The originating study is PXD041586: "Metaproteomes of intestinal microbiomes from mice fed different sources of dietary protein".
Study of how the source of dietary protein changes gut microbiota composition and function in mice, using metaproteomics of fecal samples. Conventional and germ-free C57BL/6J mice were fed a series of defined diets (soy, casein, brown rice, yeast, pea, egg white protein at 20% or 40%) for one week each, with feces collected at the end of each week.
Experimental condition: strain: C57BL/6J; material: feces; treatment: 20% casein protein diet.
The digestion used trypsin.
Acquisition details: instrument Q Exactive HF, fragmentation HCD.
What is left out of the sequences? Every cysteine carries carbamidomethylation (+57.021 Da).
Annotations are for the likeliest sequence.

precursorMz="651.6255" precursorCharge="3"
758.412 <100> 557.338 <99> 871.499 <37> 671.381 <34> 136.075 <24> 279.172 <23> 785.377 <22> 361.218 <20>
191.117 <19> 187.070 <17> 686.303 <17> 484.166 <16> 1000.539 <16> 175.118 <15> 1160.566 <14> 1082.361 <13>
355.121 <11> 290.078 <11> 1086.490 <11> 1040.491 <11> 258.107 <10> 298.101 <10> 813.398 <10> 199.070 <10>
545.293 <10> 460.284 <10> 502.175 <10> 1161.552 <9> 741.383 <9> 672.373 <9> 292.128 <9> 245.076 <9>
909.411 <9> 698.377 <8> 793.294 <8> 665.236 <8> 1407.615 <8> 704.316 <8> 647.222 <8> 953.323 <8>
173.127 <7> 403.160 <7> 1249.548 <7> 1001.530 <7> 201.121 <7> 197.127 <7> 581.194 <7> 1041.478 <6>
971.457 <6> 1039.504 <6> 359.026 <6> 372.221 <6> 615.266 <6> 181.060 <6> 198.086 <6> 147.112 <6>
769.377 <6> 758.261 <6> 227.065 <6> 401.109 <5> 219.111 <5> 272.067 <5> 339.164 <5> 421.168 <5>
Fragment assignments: y1 +R at 175.118; y3 +SV at 361.218; y4 +V at 460.284; y5 +P at 557.338; y5(2+) at 279.172; y6 +N at 671.381; y7 +S at 758.412; y8 +I at 871.499; y9 +E at 1000.539; y10 +C at 1160.566; b2 +ED at 245.076; b5 +AGE at 502.175; b6 +Y at 665.236; b7 +Q at 793.294; b8 +C at 953.323; b9 +E at 1082.361; y7-17 at 741.383; b2-18 at 227.065; b3-18 at 298.101; b4-18 at 355.121; b5-18 at 484.166; b6-18 at 647.222; internal-IS-28 at 173.127; internal-DA at 187.070; internal-PV at 197.127; internal-IS at 201.121; internal-AGE at 258.107; internal-CE-18 at 272.067; internal-CE at 290.078; internal-YQ at 292.128; internal-CEI at 403.160; internal-EYQ at 421.168; Imm-Y at 136.075
Proposed peptide: EDAGEYQCEISNPVSVR
Posterior probability: 99%
Alternative assignments: -
Theoretical neutral mass: 1951.8582 Da
Error: -1.8 ppm
Backbone bonds with an ion: 12 of 16
Order not shown by the fragments: E1-D2, A3-E5, S15-V16